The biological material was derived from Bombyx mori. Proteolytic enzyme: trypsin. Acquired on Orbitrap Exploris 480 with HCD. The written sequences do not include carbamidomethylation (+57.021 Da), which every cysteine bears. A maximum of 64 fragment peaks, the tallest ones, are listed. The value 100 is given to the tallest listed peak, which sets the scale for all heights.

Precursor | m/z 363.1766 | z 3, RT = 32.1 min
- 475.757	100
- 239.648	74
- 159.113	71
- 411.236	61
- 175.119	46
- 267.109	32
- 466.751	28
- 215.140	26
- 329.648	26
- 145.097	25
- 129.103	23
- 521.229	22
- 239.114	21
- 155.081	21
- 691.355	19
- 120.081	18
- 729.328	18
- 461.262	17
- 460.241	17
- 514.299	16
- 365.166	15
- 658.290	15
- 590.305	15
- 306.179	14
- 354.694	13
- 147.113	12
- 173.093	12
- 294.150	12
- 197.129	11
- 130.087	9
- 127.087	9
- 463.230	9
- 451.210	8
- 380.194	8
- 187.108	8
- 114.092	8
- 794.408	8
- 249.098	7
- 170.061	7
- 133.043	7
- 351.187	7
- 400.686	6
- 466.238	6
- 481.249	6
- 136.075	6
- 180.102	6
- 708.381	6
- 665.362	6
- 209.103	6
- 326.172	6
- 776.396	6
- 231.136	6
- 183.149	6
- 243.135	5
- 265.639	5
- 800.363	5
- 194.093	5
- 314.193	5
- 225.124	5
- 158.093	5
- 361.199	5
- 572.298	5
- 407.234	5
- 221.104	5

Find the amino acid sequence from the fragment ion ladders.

At charge 3+, a precursor m/z of 363.1766 gives a neutral mass of 1086.508 Da.

y ladder (C-terminus first), start = water + proton (19.018):
y1 175.119: +156.101 = R
y2 361.199: +186.080 = W
y3 521.229: +160.030 = C(+57.02)
y4 658.290: +137.061 = H
y5 729.328: +71.038 = A
y6 800.363: +71.035 = A
From the end of the y ladder to the whole peptide (MH+): 287.15 = a gap that may be M + R (this step gives no order)

These singly charged ions give only part of the sequence: (287.15 Da)AAHCWR.

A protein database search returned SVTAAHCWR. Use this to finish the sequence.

287.15 Da is SVT, whose residues add up to 287.148.
The whole peptide comes to 1086.503 Da, against 1086.508 measured.

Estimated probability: 0.99
Identified fragments:
| m/z | ion |
|---|---|
| 159.113 | a2 |
| 175.119 | y1 |
| 329.648 | y4²⁺ |
| 521.229 | y3 |
| 729.328 | y5 |
| 365.166 | y5²⁺ |
| 658.290 | y4 |
| 451.210 | y7²⁺ |
| 187.108 | b2 |
| 133.043 | C(cam) immonium |
| 400.686 | y6²⁺ |
| 800.363 | y6 |
| 158.093 | y1-NH3 |
| 361.199 | y2 |